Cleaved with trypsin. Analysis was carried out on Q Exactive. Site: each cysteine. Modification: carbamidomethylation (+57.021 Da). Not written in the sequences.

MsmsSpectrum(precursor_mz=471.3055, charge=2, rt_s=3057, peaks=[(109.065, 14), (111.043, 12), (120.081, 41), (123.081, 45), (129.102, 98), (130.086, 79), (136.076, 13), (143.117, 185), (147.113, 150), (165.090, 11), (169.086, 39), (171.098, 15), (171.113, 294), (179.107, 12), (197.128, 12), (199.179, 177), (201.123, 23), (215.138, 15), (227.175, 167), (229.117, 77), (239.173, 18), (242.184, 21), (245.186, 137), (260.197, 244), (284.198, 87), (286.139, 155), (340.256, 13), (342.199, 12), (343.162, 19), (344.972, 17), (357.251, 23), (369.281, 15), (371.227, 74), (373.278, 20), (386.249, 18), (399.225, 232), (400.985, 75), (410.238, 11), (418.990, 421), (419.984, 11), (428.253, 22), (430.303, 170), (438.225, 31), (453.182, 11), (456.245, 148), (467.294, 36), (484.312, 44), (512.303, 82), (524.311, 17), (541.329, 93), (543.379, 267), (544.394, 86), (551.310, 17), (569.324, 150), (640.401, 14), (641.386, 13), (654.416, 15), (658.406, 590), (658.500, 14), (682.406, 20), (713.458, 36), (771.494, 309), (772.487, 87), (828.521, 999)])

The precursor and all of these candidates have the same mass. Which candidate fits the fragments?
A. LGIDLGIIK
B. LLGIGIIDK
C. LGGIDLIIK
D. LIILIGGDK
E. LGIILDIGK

LGIDLGIIK, choice A. Matches among the b and y ions: 15 for A, 5 for B, 10 for C, 4 for D and 7 for E.

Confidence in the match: 99%
Explained peaks:
y1-H2O: 129.10
y1-NH3: 130.09
a2: 143.12
y1: 147.11
b2: 171.11
internal II-CO: 199.18
internal ID-CO: 201.12
internal II: 227.18
internal ID: 229.12
y2-H2O: 242.18
y2: 260.20
b3: 284.20
internal GID: 286.14
internal IDL: 342.20
a4: 371.23
y3: 373.28
y7 2+: 386.25
b4: 399.23
y4: 430.30
a5: 484.31
b5: 512.30
a6: 541.33
y5: 543.38
b6-H2O: 551.31
b6: 569.32
y6-H2O: 640.40
y6-NH3: 641.39
a7: 654.42
y6: 658.41
b7: 682.41
y7: 771.49
y8: 828.52